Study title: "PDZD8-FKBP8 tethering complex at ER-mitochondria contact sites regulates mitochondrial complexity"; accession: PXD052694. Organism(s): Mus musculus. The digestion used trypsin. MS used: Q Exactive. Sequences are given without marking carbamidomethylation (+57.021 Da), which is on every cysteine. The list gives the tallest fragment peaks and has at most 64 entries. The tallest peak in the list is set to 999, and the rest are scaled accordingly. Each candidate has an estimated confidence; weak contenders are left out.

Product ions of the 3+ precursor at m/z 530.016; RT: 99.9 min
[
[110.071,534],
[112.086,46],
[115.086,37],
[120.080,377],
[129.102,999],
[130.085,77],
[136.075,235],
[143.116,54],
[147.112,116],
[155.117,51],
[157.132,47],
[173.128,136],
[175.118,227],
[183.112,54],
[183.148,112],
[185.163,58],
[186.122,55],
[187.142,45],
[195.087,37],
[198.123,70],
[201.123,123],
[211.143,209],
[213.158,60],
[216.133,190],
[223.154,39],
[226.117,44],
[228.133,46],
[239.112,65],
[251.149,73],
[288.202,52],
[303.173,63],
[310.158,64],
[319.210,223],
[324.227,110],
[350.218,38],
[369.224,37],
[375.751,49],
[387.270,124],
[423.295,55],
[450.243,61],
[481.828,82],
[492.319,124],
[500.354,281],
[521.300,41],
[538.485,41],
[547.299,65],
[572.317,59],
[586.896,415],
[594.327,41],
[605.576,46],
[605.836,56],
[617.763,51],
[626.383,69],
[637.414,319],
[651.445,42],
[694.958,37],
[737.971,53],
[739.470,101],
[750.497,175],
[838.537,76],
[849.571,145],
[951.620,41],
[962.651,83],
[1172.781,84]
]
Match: LSSKPLIVLHLVLR
Confidence: near certain
Could also be: -
Mods: none | Protein: ATP-dependent RNA helicase DDX51 (Ddx51, Q6P9R1) | Location: 461-474 | Protein's organism: Mus musculus
Interpreted peaks:
110.071,imm H
112.086,imm R-NH3
173.128,a2
175.118,y1
183.112,b2-H2O
183.148,internal-PL-CO
185.163,internal-IV-CO
198.123,internal-SK-H2O
201.123,b2
211.143,internal-PL
213.158,internal-IV
216.133,internal-SK
223.154,internal-LH-CO
251.149,internal-LH
288.202,y2
319.210,y5^2
324.227,internal-PLI
350.218,internal-VLH
375.751,y6^2
387.270,y3
423.295,internal-PLIV
481.828,y8^2
492.319,y13^3
500.354,y4
586.896,y10^2
626.383,b6
637.414,y5
737.971,y13^2
739.470,b7
750.497,y6
838.537,b8
849.571,y7
951.620,b9
962.651,y8
1172.781,y10